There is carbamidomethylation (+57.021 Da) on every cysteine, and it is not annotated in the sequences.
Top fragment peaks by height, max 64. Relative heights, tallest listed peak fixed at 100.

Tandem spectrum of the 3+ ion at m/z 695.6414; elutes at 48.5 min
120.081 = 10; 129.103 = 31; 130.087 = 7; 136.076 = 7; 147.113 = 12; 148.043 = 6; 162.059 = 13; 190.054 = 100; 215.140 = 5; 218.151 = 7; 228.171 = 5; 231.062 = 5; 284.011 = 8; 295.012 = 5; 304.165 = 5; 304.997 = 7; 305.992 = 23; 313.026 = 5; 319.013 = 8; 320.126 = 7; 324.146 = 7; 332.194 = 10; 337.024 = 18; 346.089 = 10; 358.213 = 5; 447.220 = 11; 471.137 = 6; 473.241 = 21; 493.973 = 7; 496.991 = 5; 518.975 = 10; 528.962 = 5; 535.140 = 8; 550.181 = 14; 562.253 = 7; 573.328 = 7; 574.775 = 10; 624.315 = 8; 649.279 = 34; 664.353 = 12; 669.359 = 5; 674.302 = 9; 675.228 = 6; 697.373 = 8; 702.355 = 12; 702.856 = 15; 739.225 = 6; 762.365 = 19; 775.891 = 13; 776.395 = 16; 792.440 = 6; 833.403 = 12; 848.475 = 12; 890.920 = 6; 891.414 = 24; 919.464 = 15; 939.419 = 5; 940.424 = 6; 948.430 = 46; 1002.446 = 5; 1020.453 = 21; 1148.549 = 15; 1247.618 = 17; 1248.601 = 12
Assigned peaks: 147.113 [y1], 218.151 [y2], 332.194 [y3], 447.220 [y4], 562.253 [y5], 649.279 [y6], 762.365 [y7], 891.414 [y8], 1020.453 [y9], 1148.549 [y10], 574.775 [y10^2], 1247.618 [y11], 624.315 [y11^2], 702.355 [y13^2], 775.891 [y14^2], 833.403 [y15^2], 890.920 [y16^2], 948.430 [y17^2], 190.054 [b1], 535.140 [b4], 739.225 [b6], 129.103 [y1-H2O], 130.087 [y1-NH3], 1002.446 [y9-H2O], 939.419 [y17-H2O^2], 471.137 [b4-CH4SO], 675.228 [b6-CH4SO], 162.059 [a1], 674.302 [precursor-CH4SO^3], 228.171 [int. VK], 231.062 [int. DD], 304.165 [int. FGV], 320.126 [int. DFG], 346.089 [int. DDD], 120.081 [imm. F], 702.856 [y13^2 13C], 776.395 [y14^2 13C]
Potential peptides:
- (+42.01)-M(+15.99)DDDFGVVKEEISDDNAK	secure
PTMs: acetylation on the N-terminus and oxidation on M1; Calculated mass: 2083.8892 Da; Precursor error: +6.3 ppm; Intensity explained: 69%; Backbone bonds with an ion: 17 of 17; Protein match: Segment polarity protein dishevelled homolog DVL-3 (DVL3, Q92997); Neutral mass: 2083.902 Da; Order not shown by the fragments: none

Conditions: Organism(s): Homo sapiens. Acquired with HCD fragmentation.